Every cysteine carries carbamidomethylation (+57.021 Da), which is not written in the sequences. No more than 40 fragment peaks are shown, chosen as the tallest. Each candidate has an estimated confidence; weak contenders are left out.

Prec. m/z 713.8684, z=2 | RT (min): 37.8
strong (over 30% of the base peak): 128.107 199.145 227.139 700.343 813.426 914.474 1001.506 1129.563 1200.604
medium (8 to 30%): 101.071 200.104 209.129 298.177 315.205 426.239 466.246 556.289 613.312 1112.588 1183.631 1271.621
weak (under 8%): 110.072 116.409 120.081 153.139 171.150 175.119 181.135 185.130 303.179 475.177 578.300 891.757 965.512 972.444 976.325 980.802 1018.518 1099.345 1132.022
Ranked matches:
1) [Acetyl]-LAAQSTLSFYQR, 0.99
Mods: acetylation on the N-terminus | Molecular formula: C64H99N17O20 | Monoisotopic mass: 1425.7252 Da | Precursor mass error: -2.1 ppm | Matched intensity: 81%
Labelled peaks:
- 1001.506: y8
- 1200.604: y10
- 227.139: b2
- 700.343: y5
- 128.107: a1
- 199.145: a2
- 1129.563: y9
- 914.474: y7
- 813.426: y6
- 209.129: b2-H2O
- 298.177: b3
- 613.312: y4
- 200.104: int(AQ)
- 426.239: b4
- 466.246: y3
- 101.071: Imm-Q
- 175.119: y1
- 120.081: Imm-F
- 303.179: y2

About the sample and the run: This sample is of Homo sapiens origin. Peptides were produced with trypsin as the protease. Precursor fragmentation: HCD.